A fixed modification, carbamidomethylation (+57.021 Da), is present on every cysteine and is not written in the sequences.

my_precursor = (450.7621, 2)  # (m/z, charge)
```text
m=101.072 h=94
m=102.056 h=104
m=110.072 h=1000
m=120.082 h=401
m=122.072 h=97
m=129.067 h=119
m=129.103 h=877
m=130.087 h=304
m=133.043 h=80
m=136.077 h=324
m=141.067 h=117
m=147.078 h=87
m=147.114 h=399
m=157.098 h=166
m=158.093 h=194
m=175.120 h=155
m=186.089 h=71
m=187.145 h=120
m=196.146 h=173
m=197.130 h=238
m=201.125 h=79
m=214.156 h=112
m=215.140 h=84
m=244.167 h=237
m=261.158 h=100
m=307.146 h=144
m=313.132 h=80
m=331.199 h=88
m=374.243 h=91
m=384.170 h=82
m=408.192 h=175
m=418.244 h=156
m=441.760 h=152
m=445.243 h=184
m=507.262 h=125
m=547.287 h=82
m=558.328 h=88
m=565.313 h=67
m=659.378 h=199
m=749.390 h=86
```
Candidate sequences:
  QLTINSPK, probability 0.99
Modified residues: none; Formula: C39H69N11O13; Calculated monoisotopic mass: 899.5076 Da; Precursor error: +2.2 ppm; Backbone bonds with an ion: 6 of 7; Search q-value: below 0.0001; Taxon: Candida albicans; Order taken from the database: Q1-L2
Peak labels:
101.072 → a1
129.103 → y1-H2O
130.087 → y1-NH3
147.114 → y1
214.156 → a2
244.167 → y2
331.199 → y3
441.760 → precursor-H2O^2
445.243 → y4
558.328 → y5
659.378 → y6

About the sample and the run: Taxonomy: Candida albicans. Sample details: material: isolated mitochondria; extract: FASP trypsin digest. Protein cleavage by trypsin. Which instrument and fragmentation? LTQ Orbitrap Elite and HCD.